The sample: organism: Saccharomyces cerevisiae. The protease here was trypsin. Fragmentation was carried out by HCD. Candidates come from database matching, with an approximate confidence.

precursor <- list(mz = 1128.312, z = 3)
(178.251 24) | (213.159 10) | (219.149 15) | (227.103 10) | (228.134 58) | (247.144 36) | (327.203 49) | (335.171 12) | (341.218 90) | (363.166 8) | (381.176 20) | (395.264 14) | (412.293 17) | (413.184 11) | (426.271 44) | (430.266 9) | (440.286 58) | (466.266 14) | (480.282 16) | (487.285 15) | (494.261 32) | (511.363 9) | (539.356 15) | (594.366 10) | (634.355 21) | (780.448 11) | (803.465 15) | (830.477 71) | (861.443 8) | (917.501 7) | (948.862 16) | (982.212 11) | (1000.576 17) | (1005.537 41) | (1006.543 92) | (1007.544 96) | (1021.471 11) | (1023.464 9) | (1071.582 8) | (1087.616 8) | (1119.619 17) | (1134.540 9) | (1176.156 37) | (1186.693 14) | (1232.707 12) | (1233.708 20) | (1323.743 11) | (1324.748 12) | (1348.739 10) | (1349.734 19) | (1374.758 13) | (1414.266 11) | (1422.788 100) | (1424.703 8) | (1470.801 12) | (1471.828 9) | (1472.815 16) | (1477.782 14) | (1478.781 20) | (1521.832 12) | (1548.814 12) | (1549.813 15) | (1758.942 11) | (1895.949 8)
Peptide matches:
  INLVVPGPELPLVNGITSVFHSVGIPVFGPSVK | fairly high
Modifications: none
Theoretical neutral mass: 3381.9064 Da
Explained intensity: 50%
Order not shown by the fragments: I1-N2, P6-E9, P11-V19, S22-V23, G24-I25, P26-V27, P30-K33
Assigned peaks: 228.134 (b2) | 327.203 (internal NLV) | 341.218 (b3) | 381.176 (internal PGPE) | 412.293 (a4) | 426.271 (internal NLVV) | 430.266 (y4) | 440.286 (b4) | 487.285 (y5) | 494.261 (internal PGPEL) | 511.363 (a5) | 539.356 (b5) | 634.355 (y6) | 830.477 (y8) | 1000.576 (y10) | 1176.156 (y23++) | 1186.693 (y12) | 1232.707 (y24++) | 1323.743 (y13) | 1324.748 (y13 13C) | 1414.266 (y28-NH3++) | 1422.788 (y28++) | 1470.801 (y14)